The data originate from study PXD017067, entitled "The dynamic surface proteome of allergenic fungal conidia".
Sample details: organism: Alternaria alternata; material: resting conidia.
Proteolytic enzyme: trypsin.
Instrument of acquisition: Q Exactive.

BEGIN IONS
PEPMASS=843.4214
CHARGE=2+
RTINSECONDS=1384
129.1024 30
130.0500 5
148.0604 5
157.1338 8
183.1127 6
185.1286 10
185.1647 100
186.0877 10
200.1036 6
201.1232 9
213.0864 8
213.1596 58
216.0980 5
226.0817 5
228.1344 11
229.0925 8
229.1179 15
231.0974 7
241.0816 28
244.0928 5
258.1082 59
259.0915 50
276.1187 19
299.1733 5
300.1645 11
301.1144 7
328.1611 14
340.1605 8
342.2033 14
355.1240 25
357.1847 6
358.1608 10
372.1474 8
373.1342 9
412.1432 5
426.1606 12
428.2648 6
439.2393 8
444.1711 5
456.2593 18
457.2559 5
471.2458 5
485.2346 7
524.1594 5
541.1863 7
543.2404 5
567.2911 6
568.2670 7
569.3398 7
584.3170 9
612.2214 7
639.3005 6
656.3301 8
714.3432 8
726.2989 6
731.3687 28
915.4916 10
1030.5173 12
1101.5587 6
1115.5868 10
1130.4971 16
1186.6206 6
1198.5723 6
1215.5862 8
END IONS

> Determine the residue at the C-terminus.
It is glutamate (E).

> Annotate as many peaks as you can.
y1 +E at 148.0604 | y2 +Q at 276.1187 | y7 at 731.3687 | y9 +AL at 915.4916 | y10 +D at 1030.5173 | y11 +A at 1101.5587 | y12 +N at 1215.5862 | b2 +IV at 213.1596 | b3 +E at 342.2033 | b4 +E at 471.2458 | b6 +NA at 656.3301 | y1-H2O at 130.0500 | y2-H2O at 258.1082 | y2-NH3 at 259.0915 | y3-NH3 at 358.1608 | y7-NH3 at 714.3432 | y12-NH3 at 1198.5723 | b5-NH3 at 568.2670 | b6-NH3 at 639.3005 | a2 at 185.1647 | internal AL-CO at 157.1338 | internal AL at 185.1286 | internal NA at 186.0877 | internal VE-CO at 201.1232 | internal EN-CO at 216.0980 | internal EN-H2O at 226.0817 | internal VQ at 228.1344 | internal GGN at 229.0925 | internal VE at 229.1179 | internal EN at 244.0928 | internal NAD at 301.1144 | internal GGNV at 328.1611 | internal EEN-H2O at 355.1240 | internal EEN at 373.1342 | internal EENA at 444.1711

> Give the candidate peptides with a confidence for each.
IVEENADALKGGNVQE (near certain)

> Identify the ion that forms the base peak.
The peak at m/z 185.1647 is a2: the first 2 residues (IV), charge 1+, minus CO.